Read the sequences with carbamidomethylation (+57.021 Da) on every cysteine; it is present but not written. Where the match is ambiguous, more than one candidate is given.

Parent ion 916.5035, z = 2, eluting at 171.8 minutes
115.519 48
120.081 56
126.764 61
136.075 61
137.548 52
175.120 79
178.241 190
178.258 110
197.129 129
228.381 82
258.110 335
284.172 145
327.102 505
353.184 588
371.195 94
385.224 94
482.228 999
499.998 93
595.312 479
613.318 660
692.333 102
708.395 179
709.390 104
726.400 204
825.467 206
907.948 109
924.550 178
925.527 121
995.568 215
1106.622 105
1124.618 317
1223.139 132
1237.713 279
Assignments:
mz,ion
197.129,a(2)
258.110,int(QE)
284.172,y(2)
353.184,b(3)
371.195,int(IQE)
385.224,y(3)
482.228,b(4)
595.312,b(5)
613.318,y(5)
708.395,b(6)
726.400,y(6)
825.467,y(7)
924.550,y(8)
995.568,y(9)
1106.622,b(10)
1124.618,y(10)
1237.713,y(11)
Interpretation: [Gln->pyro-Glu]-QIQELIEAVVLPMTHK
Confidence: 99%
Other possibilities: n/a
Mods: cyclisation to pyroglutamate on the N-terminus; Elemental formula: C83H138N20O24S; Calculated mass: 1830.9914 Da; Explained intensity: 73%; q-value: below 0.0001; Residues whose order the peaks leave open: Q1-Q3, P12-M13, H15-K16

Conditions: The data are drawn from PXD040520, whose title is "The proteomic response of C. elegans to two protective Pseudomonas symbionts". Species: Caenorhabditis elegans. The sample: material: whole body; genotype: wild type; treatment: Pseudomonas lurida MYb11; time: 12 h post L4 (young adult); medium: peptone-free medium plates. The proteins underwent trypsin digestion. Note that the data were acquired on Orbitrap Fusion Lumos with HCD fragmentation.